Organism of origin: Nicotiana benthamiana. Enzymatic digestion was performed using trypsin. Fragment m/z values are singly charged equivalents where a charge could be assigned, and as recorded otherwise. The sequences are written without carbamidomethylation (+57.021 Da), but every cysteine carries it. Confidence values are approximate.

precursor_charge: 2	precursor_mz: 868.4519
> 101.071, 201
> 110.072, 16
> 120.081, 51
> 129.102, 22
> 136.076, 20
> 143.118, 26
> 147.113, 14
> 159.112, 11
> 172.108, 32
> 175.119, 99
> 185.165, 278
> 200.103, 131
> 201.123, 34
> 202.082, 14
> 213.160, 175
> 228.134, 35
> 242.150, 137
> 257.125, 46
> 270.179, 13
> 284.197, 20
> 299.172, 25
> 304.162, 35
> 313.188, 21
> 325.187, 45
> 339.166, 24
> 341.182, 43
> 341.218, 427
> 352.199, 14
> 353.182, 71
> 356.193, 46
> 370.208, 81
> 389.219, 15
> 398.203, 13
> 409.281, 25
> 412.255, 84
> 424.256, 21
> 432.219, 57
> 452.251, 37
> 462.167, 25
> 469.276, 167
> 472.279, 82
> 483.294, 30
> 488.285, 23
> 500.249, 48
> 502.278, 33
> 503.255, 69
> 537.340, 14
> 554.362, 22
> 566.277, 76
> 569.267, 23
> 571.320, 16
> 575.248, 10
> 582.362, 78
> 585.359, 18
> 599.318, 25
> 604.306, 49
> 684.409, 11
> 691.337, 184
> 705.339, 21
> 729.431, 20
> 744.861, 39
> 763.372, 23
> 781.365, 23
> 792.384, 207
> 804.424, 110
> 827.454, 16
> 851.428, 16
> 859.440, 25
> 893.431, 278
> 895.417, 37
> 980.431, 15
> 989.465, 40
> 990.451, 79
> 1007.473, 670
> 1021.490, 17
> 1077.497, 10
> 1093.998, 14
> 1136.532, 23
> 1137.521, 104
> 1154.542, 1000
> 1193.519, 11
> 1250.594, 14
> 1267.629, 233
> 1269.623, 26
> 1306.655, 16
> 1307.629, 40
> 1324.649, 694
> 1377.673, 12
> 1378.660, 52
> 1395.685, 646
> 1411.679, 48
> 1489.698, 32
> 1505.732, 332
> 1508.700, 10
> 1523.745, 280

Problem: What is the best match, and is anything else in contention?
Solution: VIQAGLFNTTSTAQER
Posterior probability: 0.99
Lower-ranked matches: none

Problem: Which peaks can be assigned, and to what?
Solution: 101.07 = immonium Q | 120.08 = immonium F | 172.11 = int QA-CO | 175.12 = y1 | 185.17 = a2 | 200.10 = int QA | 213.16 = b2 | 242.15 = int IQ | 257.13 = int QAG | 304.16 = y2 | 313.19 = int IQA | 341.22 = b3 | 370.21 = int IQAG | 389.22 = int AGLF | 412.26 = b4 | 432.22 = y3 | 452.25 = b5-NH3 | 469.28 = b5 | 503.26 = y4 | 554.36 = a6 | 569.27 = y10-NH3 2+ | 582.36 = b6 | 604.31 = y5 | 691.34 = y6 | 729.43 = b7 | 792.38 = y7 | 859.44 = precursor-H2O 2+ | 893.43 = y8 | 989.47 = y9-H2O | 990.45 = y9-NH3 | 1007.47 = y9 | 1136.53 = y10-H2O | 1137.52 = y10-NH3 | 1154.54 = y10 | 1250.59 = y11-NH3 | 1267.63 = y11 | 1307.63 = y12-NH3 | 1324.65 = y12 | 1377.67 = y13-H2O | 1378.66 = y13-NH3 | 1395.69 = y13 | 1505.73 = y14-H2O | 1523.75 = y14